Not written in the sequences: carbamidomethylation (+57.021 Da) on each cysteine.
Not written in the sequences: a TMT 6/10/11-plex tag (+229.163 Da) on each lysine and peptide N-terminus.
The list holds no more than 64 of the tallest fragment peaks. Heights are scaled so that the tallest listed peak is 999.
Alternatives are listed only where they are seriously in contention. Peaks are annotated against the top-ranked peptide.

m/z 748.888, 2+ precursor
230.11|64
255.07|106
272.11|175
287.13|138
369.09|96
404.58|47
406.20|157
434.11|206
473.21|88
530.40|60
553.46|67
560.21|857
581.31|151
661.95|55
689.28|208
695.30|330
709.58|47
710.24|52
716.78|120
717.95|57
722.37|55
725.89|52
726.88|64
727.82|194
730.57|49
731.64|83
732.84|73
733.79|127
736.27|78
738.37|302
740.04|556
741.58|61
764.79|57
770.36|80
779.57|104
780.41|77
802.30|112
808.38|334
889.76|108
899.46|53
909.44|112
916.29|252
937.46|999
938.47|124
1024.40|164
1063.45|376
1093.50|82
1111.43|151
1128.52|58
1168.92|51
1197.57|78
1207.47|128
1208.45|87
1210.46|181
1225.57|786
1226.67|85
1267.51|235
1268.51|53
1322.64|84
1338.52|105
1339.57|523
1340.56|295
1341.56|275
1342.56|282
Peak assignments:
y2-NH3+: 255.07
y2+: 272.11
b1+: 287.13
y3-NH3+: 369.09
a2+: 406.20
b2+: 434.11
y4+: 473.21
y5+: 560.21
b3+: 581.31
y6+: 689.28
b4+: 695.30
p-H2O++: 740.04
y7+: 802.30
b5+: 808.38
y8-NH3+: 899.46
a6+: 909.44
y8+: 916.29
b6+: 937.46
b6+ isotope: 938.47
b7+: 1024.40
y9+: 1063.45
b8-H2O+: 1093.50
b8+: 1111.43
a9+: 1197.57
b9-H2O+: 1207.47
b9-H2O+ isotope: 1208.45
y10+: 1210.46
b9+: 1225.57
b9+ isotope: 1226.67
b10+: 1322.64
Match: GFFNLESSNPR (0.99)
Molecular formula: C64[13C]4H102N17[15N]O20
Monoisotopic mass: 1495.7622 Da
Bond coverage: 10 of 10
Source protein: Laminin subunit gamma-1 (LAMC1, P11047)
Position in protein: 480-490
Protein's organism: Homo sapiens
Cleavage: one end was not made by the enzyme

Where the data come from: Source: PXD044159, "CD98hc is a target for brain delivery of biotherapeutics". The sample was taken from Homo sapiens. The protease here was trypsin. Instrument: Orbitrap Fusion (fragmentation by CID). Fragment tolerance: 0.5 m/z.